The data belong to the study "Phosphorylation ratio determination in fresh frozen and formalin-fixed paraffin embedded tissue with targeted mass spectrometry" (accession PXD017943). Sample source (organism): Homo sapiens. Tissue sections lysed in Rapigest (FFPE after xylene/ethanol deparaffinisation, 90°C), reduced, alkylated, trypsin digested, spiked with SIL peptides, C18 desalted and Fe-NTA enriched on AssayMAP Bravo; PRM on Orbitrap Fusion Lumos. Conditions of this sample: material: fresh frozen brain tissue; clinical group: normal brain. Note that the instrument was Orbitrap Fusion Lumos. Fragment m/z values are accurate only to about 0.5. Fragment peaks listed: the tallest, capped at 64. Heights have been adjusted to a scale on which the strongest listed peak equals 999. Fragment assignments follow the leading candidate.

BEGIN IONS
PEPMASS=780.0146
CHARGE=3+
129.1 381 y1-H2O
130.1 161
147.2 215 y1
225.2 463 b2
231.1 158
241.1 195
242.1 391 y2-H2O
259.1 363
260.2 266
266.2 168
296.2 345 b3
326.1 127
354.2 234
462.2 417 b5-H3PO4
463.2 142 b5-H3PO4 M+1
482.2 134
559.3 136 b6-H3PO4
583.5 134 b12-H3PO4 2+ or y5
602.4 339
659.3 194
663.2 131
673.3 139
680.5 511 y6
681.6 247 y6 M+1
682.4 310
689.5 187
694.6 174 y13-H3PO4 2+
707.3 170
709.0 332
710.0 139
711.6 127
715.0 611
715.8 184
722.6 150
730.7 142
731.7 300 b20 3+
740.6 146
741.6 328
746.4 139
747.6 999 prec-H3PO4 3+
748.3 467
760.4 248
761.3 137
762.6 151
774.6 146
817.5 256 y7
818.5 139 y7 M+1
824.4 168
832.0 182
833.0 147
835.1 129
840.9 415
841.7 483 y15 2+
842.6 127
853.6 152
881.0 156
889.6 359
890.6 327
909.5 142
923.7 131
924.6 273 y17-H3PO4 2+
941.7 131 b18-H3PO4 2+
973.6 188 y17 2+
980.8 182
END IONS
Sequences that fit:
1. HSAPS(ph)PPVSVGS(ph)EEHPHSVLK	0.75
2. HSAPS(ph)PPVS(ph)VGSEEHPHSVLK	0.20
Protein: Purine-rich element-binding protein gamma (PURG, Q9UJV8)